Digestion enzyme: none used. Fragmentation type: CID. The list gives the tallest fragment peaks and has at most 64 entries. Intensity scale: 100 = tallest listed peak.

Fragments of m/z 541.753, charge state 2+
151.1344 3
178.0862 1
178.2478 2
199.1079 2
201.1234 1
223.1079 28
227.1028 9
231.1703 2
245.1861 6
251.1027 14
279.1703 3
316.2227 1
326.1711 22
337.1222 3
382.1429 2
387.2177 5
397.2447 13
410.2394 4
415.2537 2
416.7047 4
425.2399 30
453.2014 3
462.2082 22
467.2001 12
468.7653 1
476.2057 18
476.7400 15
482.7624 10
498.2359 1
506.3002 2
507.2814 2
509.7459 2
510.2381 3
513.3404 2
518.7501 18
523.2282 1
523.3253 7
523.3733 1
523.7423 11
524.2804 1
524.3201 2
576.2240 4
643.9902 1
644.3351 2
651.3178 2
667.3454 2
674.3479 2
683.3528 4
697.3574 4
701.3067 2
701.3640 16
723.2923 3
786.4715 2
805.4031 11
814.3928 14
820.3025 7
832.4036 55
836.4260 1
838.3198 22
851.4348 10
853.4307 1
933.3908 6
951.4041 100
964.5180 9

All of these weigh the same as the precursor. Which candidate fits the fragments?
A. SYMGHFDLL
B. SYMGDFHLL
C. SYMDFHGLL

A = SYMGHFDLL. Matches (b and y ions) = 14 for A, 11 for B and 10 for C.

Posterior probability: 0.99
Interpreted peaks:
- 245.1861: y2
- 507.2814: y4
- 644.3351: y5
- 701.3640: y6
- 832.4036: y7
- 416.7047: y7(2+)
- 498.2359: y8(2+)
- 251.1027: b2
- 382.1429: b3
- 576.2240: b5
- 723.2923: b6
- 838.3198: b7
- 951.4041: b8
- 476.2057: b8(2+)
- 683.3528: y6-18
- 814.3928: y7-18
- 820.3025: b7-18
- 933.3908: b8-18
- 467.2001: b8-18(2+)
- 223.1079: a2